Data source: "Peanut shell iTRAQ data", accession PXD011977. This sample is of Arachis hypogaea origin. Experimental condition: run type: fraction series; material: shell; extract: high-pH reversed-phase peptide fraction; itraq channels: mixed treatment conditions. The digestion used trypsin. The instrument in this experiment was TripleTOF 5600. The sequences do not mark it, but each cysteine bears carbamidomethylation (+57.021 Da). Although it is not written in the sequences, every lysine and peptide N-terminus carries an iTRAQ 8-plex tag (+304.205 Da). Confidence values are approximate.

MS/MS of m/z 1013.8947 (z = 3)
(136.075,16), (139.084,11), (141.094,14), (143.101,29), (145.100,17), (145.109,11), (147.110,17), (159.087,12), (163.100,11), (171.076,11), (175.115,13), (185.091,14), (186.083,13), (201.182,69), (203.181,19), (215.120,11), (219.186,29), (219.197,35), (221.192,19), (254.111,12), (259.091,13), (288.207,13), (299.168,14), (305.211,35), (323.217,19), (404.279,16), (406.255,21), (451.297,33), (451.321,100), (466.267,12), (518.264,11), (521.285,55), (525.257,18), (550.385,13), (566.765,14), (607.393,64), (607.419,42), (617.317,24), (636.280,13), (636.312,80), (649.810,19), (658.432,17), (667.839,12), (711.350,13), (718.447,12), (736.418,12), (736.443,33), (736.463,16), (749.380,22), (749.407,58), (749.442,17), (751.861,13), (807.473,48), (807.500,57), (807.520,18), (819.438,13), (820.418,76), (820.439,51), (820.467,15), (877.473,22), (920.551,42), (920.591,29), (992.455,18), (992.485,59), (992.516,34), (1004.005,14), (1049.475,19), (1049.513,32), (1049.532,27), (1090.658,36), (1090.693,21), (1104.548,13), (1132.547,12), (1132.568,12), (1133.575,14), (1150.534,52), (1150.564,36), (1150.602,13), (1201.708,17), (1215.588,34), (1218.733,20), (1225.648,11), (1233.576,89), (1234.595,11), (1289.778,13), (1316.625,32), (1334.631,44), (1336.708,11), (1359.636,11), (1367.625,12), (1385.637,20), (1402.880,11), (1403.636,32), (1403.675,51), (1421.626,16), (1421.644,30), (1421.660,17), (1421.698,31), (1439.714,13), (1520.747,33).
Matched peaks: 406.255 is b1, 451.321 is y1, 521.285 is b2, 550.385 is y2, 607.419 is y3, 636.312 is b3, 718.447 is y4-H2O, 736.443 is y4, 749.407 is b4, 807.500 is y5, 820.439 is b5, 877.473 is b6, 920.591 is y6, 992.485 is b7, 1049.513 is b8, 1090.693 is y8, 1132.547 is b9-H2O, 1150.564 is b9, 1201.708 is y9-NH3, 1218.733 is y9, 1233.576 is b10-H2O, 1234.595 is b10-NH3, 1289.778 is y10, 1334.631 is b11-H2O, 1402.880 is y11, 1421.660 is b12-H2O, 1439.714 is b12, 1520.747 is b13-H2O
Putative IDs: {"TN(+0.98)DLAGDGTTTSVVLAQGLIAEGVK": "very strong, 98%"}
Modified residues: deamidation on N2 | Molecular formula: C117[13C]14H223N33[15N]2O46 | Calculated monoisotopic mass: 3038.6597 Da | Precursor error: +0.9 ppm | Matched intensity: 39%